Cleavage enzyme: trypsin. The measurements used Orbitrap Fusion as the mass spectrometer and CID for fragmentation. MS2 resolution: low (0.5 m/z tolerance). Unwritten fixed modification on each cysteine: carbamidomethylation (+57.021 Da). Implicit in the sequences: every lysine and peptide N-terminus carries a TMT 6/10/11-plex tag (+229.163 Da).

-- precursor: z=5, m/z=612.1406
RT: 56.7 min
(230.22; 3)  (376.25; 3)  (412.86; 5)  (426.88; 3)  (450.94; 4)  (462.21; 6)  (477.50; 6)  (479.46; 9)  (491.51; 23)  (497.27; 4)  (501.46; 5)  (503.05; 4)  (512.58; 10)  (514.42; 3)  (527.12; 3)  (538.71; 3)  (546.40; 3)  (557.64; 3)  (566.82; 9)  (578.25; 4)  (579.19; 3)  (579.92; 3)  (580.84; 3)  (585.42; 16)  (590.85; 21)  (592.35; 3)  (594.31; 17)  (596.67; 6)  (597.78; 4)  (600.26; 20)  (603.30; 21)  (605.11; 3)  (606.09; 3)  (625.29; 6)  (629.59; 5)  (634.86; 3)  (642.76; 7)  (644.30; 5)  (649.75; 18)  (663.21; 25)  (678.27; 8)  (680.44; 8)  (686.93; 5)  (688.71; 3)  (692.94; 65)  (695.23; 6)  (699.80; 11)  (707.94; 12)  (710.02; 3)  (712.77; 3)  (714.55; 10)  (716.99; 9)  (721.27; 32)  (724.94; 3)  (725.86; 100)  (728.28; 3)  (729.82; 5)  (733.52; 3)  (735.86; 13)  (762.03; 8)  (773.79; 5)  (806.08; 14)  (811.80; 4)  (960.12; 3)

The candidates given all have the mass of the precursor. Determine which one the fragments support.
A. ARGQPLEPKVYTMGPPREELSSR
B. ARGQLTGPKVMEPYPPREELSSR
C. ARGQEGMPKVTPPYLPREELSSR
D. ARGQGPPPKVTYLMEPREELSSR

Answer: A, ARGQPLEPKVYTMGPPREELSSR.

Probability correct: 99%
Matched peaks:
* 462.21 = y4
* 491.51 = b7 2+
* 497.27 = b3-NH3
* 514.42 = b3
* 566.82 = b11 3+
* 663.21 = b14 3+
* 680.44 = y12 2+
* 692.94 = y16 3+
* 721.27 = b5-H2O
* 735.86 = y17 3+
* 762.03 = y13 2+
* 806.08 = y19 3+